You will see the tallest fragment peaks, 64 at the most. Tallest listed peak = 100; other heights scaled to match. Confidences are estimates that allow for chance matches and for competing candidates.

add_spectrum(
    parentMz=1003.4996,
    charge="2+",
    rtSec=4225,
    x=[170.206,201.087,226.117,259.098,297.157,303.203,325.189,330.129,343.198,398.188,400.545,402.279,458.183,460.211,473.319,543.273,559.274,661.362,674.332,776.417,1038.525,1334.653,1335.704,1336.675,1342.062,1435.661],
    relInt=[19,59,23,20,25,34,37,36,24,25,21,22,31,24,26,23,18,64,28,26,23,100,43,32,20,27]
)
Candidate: AEEAGITPQAYVDGMAVGVK
Conf.: 90%
Mods: none
Share of listed intensity explained: 53%
Backbone bonds with an ion: 8 of 19
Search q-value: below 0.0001
Protein match: Methionine--tRNA ligase (metG, P67580)
Order not fixed by the main ion series: A1-E2, A4-G5, I6-T7, P8-A10, Y11-D13, G14-A16, G18-K20
Ions assigned: y13 = 1334.653, y7 = 661.362, b2 = 201.087, b3 = 330.129, y3 = 303.203, b5 = 458.183, internal PQA = 297.157, internal AGIT = 343.198, internal PQ = 226.117, y10 = 1038.525, y4 = 402.279

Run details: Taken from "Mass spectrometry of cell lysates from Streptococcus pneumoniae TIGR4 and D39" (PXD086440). Species in the dataset: Streptococcus pneumoniae TIGR4 and Streptococcus pneumoniae D39. Proteolysis: trypsin. Acquired on Q Exactive HF.